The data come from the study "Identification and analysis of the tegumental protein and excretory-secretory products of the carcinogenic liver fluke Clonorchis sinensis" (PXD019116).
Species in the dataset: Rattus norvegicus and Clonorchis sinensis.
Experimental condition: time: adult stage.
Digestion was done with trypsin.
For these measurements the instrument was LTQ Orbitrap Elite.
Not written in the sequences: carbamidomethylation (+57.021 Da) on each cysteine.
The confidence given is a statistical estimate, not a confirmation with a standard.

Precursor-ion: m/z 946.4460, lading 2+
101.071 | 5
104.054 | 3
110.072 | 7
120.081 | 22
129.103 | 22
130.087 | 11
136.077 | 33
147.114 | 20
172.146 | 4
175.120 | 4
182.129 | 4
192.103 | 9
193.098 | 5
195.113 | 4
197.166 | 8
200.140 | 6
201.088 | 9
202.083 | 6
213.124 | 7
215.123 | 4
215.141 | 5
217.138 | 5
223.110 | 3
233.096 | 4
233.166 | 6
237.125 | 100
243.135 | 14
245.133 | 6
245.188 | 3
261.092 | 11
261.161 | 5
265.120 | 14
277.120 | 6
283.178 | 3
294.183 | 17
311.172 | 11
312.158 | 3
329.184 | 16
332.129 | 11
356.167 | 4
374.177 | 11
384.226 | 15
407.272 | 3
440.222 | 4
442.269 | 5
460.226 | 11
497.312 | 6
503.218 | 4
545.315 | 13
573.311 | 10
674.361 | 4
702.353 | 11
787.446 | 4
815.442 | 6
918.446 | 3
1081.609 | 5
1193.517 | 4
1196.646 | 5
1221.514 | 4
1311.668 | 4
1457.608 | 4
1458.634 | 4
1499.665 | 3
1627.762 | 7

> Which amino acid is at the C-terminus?
Lysine, i.e. K.

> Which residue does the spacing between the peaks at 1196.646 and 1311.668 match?
For a gap of 115.022, the match is aspartate (D), with residue mass 115.027.

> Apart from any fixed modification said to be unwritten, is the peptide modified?
Negative.

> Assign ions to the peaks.
147.114 y1, 294.183 y2, 407.272 y3, 1081.609 y8, 1196.646 y9, 1311.668 y10, 1627.762 y13, 265.120 b2, 129.103 y1-H2O, 130.087 y1-NH3, 237.125 a2, 202.083 SN internal, 215.141 EL-CO internal, 233.166 IF-CO internal, 243.135 EL internal, 261.161 IF internal, 277.120 FE internal, 120.081 imm(F), 136.077 imm(Y)

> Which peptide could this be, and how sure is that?
#1 TYSNDDDELRFEIFK [firm]

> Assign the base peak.
Assignment for m/z 237.125: a2, i.e. the first 2 residues (TY), charge 1+, minus CO.

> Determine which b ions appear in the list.
b2.

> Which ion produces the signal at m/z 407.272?
The peak at m/z 407.272 comes from y3, that is, the last 3 residues (IFK), charge 1+.